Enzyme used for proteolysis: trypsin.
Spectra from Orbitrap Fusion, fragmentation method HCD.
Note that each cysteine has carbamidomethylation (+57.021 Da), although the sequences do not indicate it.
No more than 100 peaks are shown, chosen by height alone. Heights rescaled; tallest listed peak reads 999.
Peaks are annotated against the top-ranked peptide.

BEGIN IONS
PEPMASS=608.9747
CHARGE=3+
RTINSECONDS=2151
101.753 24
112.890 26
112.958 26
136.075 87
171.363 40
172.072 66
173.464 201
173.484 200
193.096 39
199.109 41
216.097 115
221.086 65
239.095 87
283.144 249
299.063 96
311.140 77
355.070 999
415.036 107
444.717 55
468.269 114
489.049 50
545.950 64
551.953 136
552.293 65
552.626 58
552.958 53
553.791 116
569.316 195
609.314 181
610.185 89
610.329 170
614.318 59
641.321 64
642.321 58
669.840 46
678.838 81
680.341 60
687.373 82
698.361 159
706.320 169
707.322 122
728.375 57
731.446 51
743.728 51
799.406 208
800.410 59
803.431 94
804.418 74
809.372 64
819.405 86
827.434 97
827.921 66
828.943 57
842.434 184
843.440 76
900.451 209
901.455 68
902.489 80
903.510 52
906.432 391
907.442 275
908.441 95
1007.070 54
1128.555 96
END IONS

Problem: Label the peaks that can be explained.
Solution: y8 (900.451) | y7 (799.406) | y5 (569.316) | y6 (698.361) | y15³⁺ (551.953) | y4 (468.269) | y15²⁺ (827.434) | y10 (1128.555) | y12²⁺ (678.838) | y8 iso1 (901.455) | b2 (172.072) | y15³⁺ iso1 (552.293) | y6-H2O (680.341) | y11²⁺ (614.318) | y7 iso1 (800.410) | y15³⁺ iso2 (552.626) | y13²⁺ (728.375) | y15³⁺ iso3 (552.958) | y12-H2O²⁺ (669.840)

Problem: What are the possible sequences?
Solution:
  GNPTVEVDLTTETGVHR: almost certain